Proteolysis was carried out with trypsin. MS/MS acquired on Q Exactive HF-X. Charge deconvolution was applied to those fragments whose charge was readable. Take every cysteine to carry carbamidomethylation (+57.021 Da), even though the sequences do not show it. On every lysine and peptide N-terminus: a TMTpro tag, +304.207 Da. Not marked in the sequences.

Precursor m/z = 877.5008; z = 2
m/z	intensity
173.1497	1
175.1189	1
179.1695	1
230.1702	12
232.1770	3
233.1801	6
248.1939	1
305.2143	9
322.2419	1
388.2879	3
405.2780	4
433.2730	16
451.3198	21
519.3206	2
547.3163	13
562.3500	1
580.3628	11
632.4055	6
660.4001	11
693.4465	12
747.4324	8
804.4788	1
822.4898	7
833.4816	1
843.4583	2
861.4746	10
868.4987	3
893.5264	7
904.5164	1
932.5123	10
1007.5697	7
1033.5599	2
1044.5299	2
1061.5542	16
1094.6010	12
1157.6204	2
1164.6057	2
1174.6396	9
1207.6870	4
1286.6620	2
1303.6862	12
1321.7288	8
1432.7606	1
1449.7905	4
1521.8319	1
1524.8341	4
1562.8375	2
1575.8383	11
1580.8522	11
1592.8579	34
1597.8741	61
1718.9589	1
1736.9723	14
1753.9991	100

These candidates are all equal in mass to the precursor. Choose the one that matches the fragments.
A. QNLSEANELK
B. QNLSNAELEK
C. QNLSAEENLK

Pick B, QNLSNAELEK. Matched fragment ions of the b and y series: 12 for A, 18 for B and 10 for C.

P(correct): 0.99
Fragment ions: whole tag = 305.21 | a1 = 405.28 | b1 = 433.27 | y1 = 451.32 | a2 = 519.32 | b2 = 547.32 | y2-18 = 562.35 | y2 = 580.36 | a3 = 632.41 | b3 = 660.40 | y3 = 693.45 | b4 = 747.43 | y4-18 = 804.48 | y4 = 822.49 | a5 = 833.48 | b5-18 = 843.46 | b5 = 861.47 | parent-18^2 = 868.50 | y5 = 893.53 | a6 = 904.52 | b6 = 932.51 | y6 = 1007.57 | a7 = 1033.56 | b7-17 = 1044.53 | b7 = 1061.55 | y7 = 1094.60 | b8-17 = 1157.62 | b8 = 1174.64 | y8 = 1207.69 | b9-17 = 1286.66 | b9 = 1303.69 | y9 = 1321.73 | parent = 1754.00